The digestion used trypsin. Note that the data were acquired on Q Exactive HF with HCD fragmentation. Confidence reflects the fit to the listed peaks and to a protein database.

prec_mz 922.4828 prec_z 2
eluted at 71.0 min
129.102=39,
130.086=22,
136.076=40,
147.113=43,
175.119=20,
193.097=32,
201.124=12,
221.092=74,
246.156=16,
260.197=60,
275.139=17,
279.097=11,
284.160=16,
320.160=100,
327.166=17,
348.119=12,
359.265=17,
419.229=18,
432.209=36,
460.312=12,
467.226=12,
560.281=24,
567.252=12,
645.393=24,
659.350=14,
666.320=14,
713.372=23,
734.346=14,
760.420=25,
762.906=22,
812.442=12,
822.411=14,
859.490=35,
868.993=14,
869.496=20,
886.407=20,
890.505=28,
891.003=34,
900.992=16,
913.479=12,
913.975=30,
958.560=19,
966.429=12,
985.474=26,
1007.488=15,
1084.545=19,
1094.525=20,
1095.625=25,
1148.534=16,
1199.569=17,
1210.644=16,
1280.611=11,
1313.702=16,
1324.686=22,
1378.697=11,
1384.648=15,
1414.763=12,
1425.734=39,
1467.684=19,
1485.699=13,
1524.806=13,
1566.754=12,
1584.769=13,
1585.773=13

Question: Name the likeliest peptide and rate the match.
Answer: GYVVTNN[Deamidated]HVVDNATVIK
Probability correct: 0.95

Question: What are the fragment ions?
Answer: y1 147.113, y2 260.197, y3 359.265, y4 460.312, y6 645.393, y7 760.420, y8 859.490, y9 958.560, y10 1095.625, y11 1210.644, y12 1324.686, y13 1425.734, y13²⁺ 713.372, y14 1524.806, y14²⁺ 762.906, y15²⁺ 812.442, b2 221.092, b3 320.160, b4 419.229, b8 886.407, b9 985.474, b10 1084.545, b11 1199.569, b13 1384.648, b14 1485.699, b15 1584.769, y1-H2O 129.102, y1-NH3 130.086, b14-H2O 1467.684, b14-H2O²⁺ 734.346, b15-H2O 1566.754, a2 193.097, p-H2O²⁺ 913.479, p-NH3²⁺ 913.975, internal-VT 201.124, immonium Y 136.076, b15 iso1 1585.773

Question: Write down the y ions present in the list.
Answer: y1, y2, y3, y4, y6, y7, y8, y9, y10, y11, y12, y13, y14 and y15.

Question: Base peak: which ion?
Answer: m/z 320.160 is identified as b3, representing the first 3 residues (GYV), charge 1+.